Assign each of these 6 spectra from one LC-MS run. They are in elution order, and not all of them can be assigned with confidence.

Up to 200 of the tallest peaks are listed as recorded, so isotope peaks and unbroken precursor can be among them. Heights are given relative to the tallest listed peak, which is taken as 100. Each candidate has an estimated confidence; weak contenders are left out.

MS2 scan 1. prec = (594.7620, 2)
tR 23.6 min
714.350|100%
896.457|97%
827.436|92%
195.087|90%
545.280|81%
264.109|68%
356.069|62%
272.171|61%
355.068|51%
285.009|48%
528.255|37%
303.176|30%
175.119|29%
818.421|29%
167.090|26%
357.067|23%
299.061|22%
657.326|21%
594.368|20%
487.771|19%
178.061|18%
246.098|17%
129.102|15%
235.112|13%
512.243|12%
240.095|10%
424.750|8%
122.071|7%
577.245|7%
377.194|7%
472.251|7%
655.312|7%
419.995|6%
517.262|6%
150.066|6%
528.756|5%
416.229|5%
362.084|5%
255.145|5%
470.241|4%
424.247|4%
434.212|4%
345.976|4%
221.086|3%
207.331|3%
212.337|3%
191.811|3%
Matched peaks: 167.09 is a2 | 175.12 is y1 | 195.09 is b2 | 264.11 is b3-98 | 303.18 is y2 | 362.08 is b3 | 377.19 is b4-98 | 434.21 is b5-98 | 512.24 is y4-17 | 517.26 is y10-98^2 | 657.33 is y6 | 714.35 is y7 | 827.44 is y8 | 896.46 is y9-98
Top hit: GHS(ph)IGGAPEQR [99%]

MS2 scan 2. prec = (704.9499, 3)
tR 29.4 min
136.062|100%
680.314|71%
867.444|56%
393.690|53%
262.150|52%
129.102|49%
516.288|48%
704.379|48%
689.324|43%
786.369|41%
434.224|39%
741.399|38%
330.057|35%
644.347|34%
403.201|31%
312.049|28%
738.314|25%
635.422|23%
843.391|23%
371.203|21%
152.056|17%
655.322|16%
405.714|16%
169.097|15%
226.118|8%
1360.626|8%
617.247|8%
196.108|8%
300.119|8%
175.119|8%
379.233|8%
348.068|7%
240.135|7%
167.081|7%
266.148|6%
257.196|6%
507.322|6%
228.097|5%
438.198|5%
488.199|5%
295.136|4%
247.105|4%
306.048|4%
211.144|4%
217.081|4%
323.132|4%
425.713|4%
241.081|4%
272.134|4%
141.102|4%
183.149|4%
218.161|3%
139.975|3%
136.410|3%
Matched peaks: 175.12 is y1 | 272.13 is y2-17 | 300.12 is b5-18^2 | 371.20 is y6^2 | 403.20 is y3 | 405.71 is y7-98^2 | 434.22 is y8-98^2 | 488.20 is b4 | 516.29 is y4 | 644.35 is y5 | 741.40 is y6 | 867.44 is y8-98
Top hit: DDKEEEEDGTGS(ph)PQLNNR [99%]

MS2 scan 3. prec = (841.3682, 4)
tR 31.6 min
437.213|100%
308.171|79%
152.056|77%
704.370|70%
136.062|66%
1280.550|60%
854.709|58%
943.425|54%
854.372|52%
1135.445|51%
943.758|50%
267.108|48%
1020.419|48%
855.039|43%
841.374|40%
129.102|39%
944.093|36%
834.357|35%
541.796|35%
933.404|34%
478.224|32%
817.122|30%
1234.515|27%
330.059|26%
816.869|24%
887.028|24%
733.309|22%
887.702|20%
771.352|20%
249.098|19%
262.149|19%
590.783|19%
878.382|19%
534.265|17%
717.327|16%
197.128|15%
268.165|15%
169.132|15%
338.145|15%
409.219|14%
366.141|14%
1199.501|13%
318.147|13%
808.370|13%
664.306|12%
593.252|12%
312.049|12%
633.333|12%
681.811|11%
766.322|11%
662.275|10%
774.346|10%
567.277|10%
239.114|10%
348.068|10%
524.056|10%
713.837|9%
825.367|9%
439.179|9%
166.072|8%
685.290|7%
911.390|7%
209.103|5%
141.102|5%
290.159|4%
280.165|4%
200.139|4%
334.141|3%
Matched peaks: 169.13 is int PV-28 | 197.13 is int PV | 200.14 is int AK | 209.10 is int AH | 239.11 is int HE-28 | 249.10 is int HE-18 | 262.15 is y2 | 267.11 is int HE | 268.17 is int PVA | 290.16 is b3-18 | 308.17 is b3 | 338.15 is int AHE | 409.22 is a4 | 437.21 is b4 | 439.18 is int PPED | 478.22 is y4 | 534.27 is b5 | 567.28 is int PPEDK | 593.25 is y5 | 633.33 is b6 | 662.28 is y6-98 | 681.81 is y13-98^2 | 704.37 is b7 | 717.33 is y14-98^2 | 733.31 is y7-98 | 766.32 is y14^2 | 816.87 is p-98^4 | 817.12 is p-98^4+i | 825.37 is y16-98^2 | 834.36 is y8-98 | 887.03 is y24^3 | 933.40 is y18-98^2 | 943.43 is b18-17^2 | 1020.42 is y10-98 | 1135.45 is y11-98 | 1234.52 is y12-98
Top hit: VAHEPVAPPEDKESESEAKVDGETAS(ph)DSESR [95%]

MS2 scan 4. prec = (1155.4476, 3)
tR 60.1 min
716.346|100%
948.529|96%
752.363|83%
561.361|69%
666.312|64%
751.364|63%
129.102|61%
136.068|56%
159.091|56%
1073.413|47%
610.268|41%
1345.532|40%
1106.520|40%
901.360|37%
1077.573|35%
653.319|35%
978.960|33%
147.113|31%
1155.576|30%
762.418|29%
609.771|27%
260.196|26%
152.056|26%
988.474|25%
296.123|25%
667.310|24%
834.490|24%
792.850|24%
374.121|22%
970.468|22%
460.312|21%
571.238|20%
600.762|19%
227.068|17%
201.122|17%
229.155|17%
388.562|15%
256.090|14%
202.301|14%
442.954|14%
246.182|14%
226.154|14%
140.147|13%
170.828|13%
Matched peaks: 129.10 is y1-18 | 147.11 is y1 | 159.09 is immonium W | 227.07 is b2-17 | 260.20 is y2 | 374.12 is int EDE | 460.31 is y4 | 561.36 is y5 | 834.49 is y8 | 901.36 is b7 | 948.53 is y10 | 1073.41 is b9 | 1077.57 is y11 | 1345.53 is b12
Top hit: QDRENEEGDTGNWYS(ph)S(ph)DEDEGGSSVTSILK [40%] or QDRENEEGDTGNWY(ph)S(ph)SDEDEGGSSVTSILK [20%] or QDRENEEGDTGNWY(ph)SS(ph)DEDEGGSSVTSILK [20%]

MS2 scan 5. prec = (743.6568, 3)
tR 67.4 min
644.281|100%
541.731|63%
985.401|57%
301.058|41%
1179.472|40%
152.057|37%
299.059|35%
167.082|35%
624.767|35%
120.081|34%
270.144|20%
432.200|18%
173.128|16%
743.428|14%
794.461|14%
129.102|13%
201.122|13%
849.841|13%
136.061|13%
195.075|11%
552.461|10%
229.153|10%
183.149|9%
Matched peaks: 120.08 is immonium F | 173.13 is a2 | 201.12 is b2 | 270.14 is b3-18 | 432.20 is y3 | 541.73 is y9^2 | 624.77 is y11-98^2 | 644.28 is y5 | 985.40 is y8
Top hit: LSSLFFSTPS(ph)PPEDPDC(cam)PR [80%] or LSSLFFST(ph)PSPPEDPDC(cam)PR [5%]

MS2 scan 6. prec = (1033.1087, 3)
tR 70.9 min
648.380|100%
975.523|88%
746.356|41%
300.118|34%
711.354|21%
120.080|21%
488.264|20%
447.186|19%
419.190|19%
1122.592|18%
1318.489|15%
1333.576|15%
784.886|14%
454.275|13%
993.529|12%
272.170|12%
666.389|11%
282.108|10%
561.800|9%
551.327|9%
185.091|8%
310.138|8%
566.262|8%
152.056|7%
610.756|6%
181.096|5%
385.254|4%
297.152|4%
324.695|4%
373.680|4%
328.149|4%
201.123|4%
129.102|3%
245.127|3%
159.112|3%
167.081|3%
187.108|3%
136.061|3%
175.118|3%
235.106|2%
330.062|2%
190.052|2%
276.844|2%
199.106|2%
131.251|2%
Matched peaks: 120.08 is immonium F | 167.08 is int PS-18 | 175.12 is y1 | 181.10 is int PT-18 | 185.09 is int PS | 199.11 is int PT | 245.13 is int FP | 272.17 is y2 | 282.11 is int PSD-18 | 300.12 is int PSD | 310.14 is int PTE-18 | 324.70 is y6-98^2 | 328.15 is int PTE | 373.68 is y6^2 | 385.25 is y3 | 447.19 is int FPSD | 454.28 is y4-98 | 488.26 is y9-98^2 | 551.33 is y5-98 | 561.80 is y10-98^2 | 610.76 is b11-98^2 | 648.38 is y6-98 | 711.35 is y13-98^2 | 746.36 is y6 | 784.89 is y14-98^2 | 975.52 is y9-98 | 1122.59 is y10-98 | 1318.49 is b11 | 1333.58 is b12-98
Top hit: KTS(ph)FDQDSDVDIFPSDFPTEPPS(ph)LPR [35%] or KT(ph)SFDQDSDVDIFPSDFPTEPPS(ph)LPR [25%] or KTSFDQDS(ph)DVDIFPSDFPTEPPS(ph)LPR [25%]

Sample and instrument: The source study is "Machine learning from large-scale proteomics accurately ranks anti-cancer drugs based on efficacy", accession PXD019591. Sample source (organism): Homo sapiens. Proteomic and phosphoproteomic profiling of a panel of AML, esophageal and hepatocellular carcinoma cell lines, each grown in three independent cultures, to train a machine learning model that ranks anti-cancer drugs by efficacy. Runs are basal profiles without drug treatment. Sample details: material: cancer cell line. Peptides were generated by digestion with trypsin. Instrument = Q Exactive Plus.